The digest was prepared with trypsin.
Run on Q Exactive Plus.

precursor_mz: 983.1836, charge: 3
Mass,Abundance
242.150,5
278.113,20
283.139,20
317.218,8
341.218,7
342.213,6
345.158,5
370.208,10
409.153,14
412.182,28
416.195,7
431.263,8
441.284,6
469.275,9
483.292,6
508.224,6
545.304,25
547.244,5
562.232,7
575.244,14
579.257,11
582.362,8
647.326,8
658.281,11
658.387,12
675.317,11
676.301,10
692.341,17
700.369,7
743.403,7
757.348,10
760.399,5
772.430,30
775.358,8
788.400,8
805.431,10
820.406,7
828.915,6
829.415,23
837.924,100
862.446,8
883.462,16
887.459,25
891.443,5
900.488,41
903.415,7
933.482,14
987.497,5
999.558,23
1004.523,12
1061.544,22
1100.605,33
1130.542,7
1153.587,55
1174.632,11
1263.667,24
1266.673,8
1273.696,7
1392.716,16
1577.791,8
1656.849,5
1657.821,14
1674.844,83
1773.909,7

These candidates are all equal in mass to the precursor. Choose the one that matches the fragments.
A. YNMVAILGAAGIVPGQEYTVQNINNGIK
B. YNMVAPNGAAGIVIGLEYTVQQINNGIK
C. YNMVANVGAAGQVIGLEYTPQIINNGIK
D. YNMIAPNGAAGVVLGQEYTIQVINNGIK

YNMVAILGAAGIVPGQEYTVQNINNGIK (A).

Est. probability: 99%
Peak annotations: [(317.218, "y3"), (431.263, "y4"), (545.304, "y5"), (658.387, "y6"), (772.430, "y7"), (900.488, "y8"), (999.558, "y9"), (1100.605, "y10"), (1263.667, "y11"), (1392.716, "y12"), (1577.791, "y14"), (1674.844, "y15"), (837.924, "y15++"), (1773.909, "y16"), (887.459, "y16++"), (278.113, "b2"), (409.153, "b3"), (508.224, "b4"), (579.257, "b5"), (692.341, "b6"), (805.431, "b7"), (862.446, "b8"), (933.482, "b9"), (1004.523, "b10"), (1061.544, "b11"), (1174.632, "b12"), (1273.696, "b13"), (883.462, "y8-NH3"), (1657.821, "y15-NH3"), (828.915, "y15-H2O++"), (829.415, "y15-NH3++"), (562.232, "b5-NH3"), (675.317, "b6-NH3"), (788.400, "b7-NH3"), (987.497, "b10-NH3"), (242.150, "internal LGA"), (283.139, "internal PGQ"), (341.218, "internal AGIV"), (345.158, "internal NMV"), (412.182, "internal PGQE"), (416.195, "internal NMVA"), (575.244, "internal PGQEY")]
Looks chimeric with: LMDLNLLPPTDPIWAEK (2+), giving b6 700.369, y6 743.403, y10 1153.587, y11 1266.673